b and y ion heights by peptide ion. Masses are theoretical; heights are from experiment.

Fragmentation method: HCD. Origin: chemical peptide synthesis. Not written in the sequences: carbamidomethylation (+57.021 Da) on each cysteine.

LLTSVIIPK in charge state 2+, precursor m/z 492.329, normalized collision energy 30
[757.482, 100%] y7,[227.175, 54%] b2,[244.166, 46%] y2,[147.113, 19%] y1
[656.434, 17%] y6,[870.566, 13%] y8,[514.324, 12%] b5,[357.250, 8%] y3
[470.334, 5%] y4,[328.223, 4%] b3,[569.402, 4%] y5

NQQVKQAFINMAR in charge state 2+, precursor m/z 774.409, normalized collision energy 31
[1078.583, 100%] y9,[950.488, 97%] y8,[371.167, 81%] b3,[822.429, 67%] y7
[243.109, 63%] b2,[1177.651, 58%] y10,[470.236, 34%] b4,[751.392, 32%] y6
[1305.710, 27%] y11,[175.119, 22%] y1,[491.239, 20%] y4,[604.324, 17%] y5
[653.358, 16%] y11++,[726.389, 15%] b6,[717.388, 9%] y12++,[539.795, 9%] y9++
[377.197, 8%] y3,[797.426, 5%] b7,[246.156, 4%] y2,[598.331, 4%] b5
[944.495, 3%] b8,[411.718, 2%] y7++

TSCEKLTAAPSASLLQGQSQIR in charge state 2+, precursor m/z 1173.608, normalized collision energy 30
[1384.754, 100%] y13,[1455.791, 35%] y14,[719.339, 33%] b6,[962.461, 29%] b9
[1627.876, 27%] y16,[1526.828, 25%] y15,[478.160, 17%] b4,[820.387, 15%] b7
[891.424, 14%] b8,[688.374, 11%] y6,[1740.960, 11%] y17,[606.255, 11%] b5
[816.432, 9%] y7,[1129.632, 7%] y10,[929.516, 7%] y8,[175.119, 6%] y1
[349.118, 6%] b3,[935.031, 5%] y18++,[503.294, 5%] y4,[1200.670, 4%] y11
[1287.702, 4%] y12,[1042.600, 3%] y9,[288.203, 2%] y2,[189.087, 2%] b2
[1079.568, 2%] y20++,[1217.583, 2%] b12,[631.352, 1%] y5,[416.262, 1%] y3
[1869.055, 1%] y18,[999.553, 1%] y19++,[1059.514, 1%] b10,[1123.084, 1%] y21++
[1417.699, 1%] b14,[1658.842, 1%] b16,[1146.546, 1%] b11

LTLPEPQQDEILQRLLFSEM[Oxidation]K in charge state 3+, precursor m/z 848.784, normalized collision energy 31
[996.017, 100%] y16++,[1109.065, 73%] y18++,[215.139, 24%] b2,[1165.607, 14%] y19++
[294.148, 10%] y2,[883.459, 10%] y7,[883.461, 10%] y14++,[657.291, 9%] y5
[510.223, 9%] y4,[1060.538, 8%] y17++,[819.432, 6%] y13++,[947.491, 5%] y15++
[1280.703, 3%] y10,[761.919, 3%] y12++,[770.375, 3%] y6,[640.855, 3%] y10++
[147.113, 2%] y1,[697.397, 2%] y11++,[1167.619, 2%] y9,[831.446, 2%] b14++
[1393.787, 2%] y11,[1522.830, 2%] y12,[1039.560, 2%] y8,[1216.130, 2%] y20++
[554.318, 2%] b5,[584.313, 1%] y9++,[907.488, 1%] b8,[328.223, 1%] b3
[423.191, 1%] y3,[1637.857, 1%] y13,[425.276, 1%] b4,[1022.515, 1%] b9
[1765.915, 1%] y14,[520.284, 1%] y8++

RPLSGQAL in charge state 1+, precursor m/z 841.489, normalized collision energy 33
[710.394, 100%] b7,[685.388, 86%] y7,[254.161, 74%] b2,[639.357, 43%] b6
[511.299, 38%] b5,[454.277, 25%] b4

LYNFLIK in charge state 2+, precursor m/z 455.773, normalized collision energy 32
[634.392, 100%] y5,[797.456, 93%] y6,[260.197, 32%] y2,[147.113, 29%] y1
[538.266, 25%] b4,[373.281, 17%] y3,[520.349, 17%] y4,[277.155, 14%] b2
[391.198, 6%] b3,[651.350, 5%] b5,[399.231, 2%] y6++

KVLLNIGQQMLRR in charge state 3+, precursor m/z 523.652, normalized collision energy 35
[671.393, 100%] y11++,[720.927, 52%] y12++,[614.851, 29%] y10++,[558.309, 19%] y9++
[175.119, 17%] y1,[444.745, 5%] y7++,[501.287, 5%] y8++,[228.171, 3%] b2
[888.483, 2%] y7,[341.255, 1%] b3,[331.220, 1%] y2

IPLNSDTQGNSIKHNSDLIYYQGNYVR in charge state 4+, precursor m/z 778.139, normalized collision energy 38
[608.315, 100%] y5,[899.437, 86%] y7,[736.374, 82%] y6,[1062.500, 76%] y8
[175.119, 52%] y1,[211.144, 50%] b2,[274.187, 13%] y2,[640.330, 12%] b6
[911.440, 11%] b17++,[551.294, 10%] y4,[437.251, 9%] y3,[1175.584, 8%] y9
[438.271, 7%] b4,[607.962, 7%] b17+++,[967.982, 6%] b18++,[324.228, 6%] b3
[810.410, 4%] b15++,[1127.533, 3%] b11,[869.436, 3%] b8

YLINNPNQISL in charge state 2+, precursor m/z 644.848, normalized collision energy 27
[219.134, 100%] y2,[957.479, 51%] b8,[1070.563, 34%] b9,[277.155, 32%] b2
[618.325, 31%] b5,[132.102, 28%] y1,[671.372, 17%] y6,[899.458, 8%] y8
[390.239, 8%] b3,[332.218, 7%] y3,[785.415, 6%] y7,[504.282, 5%] b4

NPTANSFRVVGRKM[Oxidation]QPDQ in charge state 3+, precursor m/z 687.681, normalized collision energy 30
[874.947, 100%] y15++,[925.471, 90%] y16++,[212.103, 68%] b2,[147.076, 63%] y1
[359.156, 56%] y3,[839.428, 49%] y14++,[957.984, 21%] b17++,[851.944, 21%] b15++
[973.997, 18%] y17++,[782.407, 17%] y13++,[313.151, 14%] b3,[262.103, 11%] y2
[738.891, 8%] y12++,[714.397, 6%] b13++,[384.188, 6%] b4,[787.915, 6%] b14++
[888.432, 4%] b8,[494.254, 3%] b9++,[487.215, 3%] y4,[444.720, 3%] b8++
[587.306, 3%] y10++,[543.788, 3%] b10++

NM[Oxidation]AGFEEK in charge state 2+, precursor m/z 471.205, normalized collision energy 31
[680.325, 100%] y6,[609.288, 96%] y5,[262.086, 40%] b2,[276.155, 36%] y2
[147.113, 19%] y1,[405.198, 16%] y3,[552.266, 12%] y4,[827.360, 9%] y7
[333.123, 5%] b3,[414.184, 5%] y7++,[390.144, 1%] b4